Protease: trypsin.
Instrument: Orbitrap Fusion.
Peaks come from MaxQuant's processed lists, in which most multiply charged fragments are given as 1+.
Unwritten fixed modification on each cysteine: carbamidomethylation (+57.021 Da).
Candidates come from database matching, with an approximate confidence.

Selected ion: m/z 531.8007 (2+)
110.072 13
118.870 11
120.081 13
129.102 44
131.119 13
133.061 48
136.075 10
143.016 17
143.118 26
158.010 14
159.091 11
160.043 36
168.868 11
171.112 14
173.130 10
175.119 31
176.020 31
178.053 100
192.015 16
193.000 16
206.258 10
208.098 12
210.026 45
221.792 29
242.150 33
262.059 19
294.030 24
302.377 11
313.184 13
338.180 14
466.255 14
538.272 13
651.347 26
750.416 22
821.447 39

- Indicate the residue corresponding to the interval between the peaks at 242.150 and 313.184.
  Peak-to-peak difference 71.034; matches alanine (A), residue mass 71.037.

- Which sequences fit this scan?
  IQAVLAEYR, probability 99%

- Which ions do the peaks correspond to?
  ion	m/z
y1	175.12
y2	338.18
y4	538.27
y5	651.35
y6	750.42
y7	821.45
b2	242.15
b3	313.18
y8-H2O(2+)	466.26
imm Y	136.08

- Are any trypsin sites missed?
  It has none.

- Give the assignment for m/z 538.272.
  The identity of the m/z 538.272 peak is y4: the last 4 residues (AEYR), charge 1+.

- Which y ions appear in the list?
  y1, y2, y4, y5, y6 and y7.

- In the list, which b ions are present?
  b2 and b3.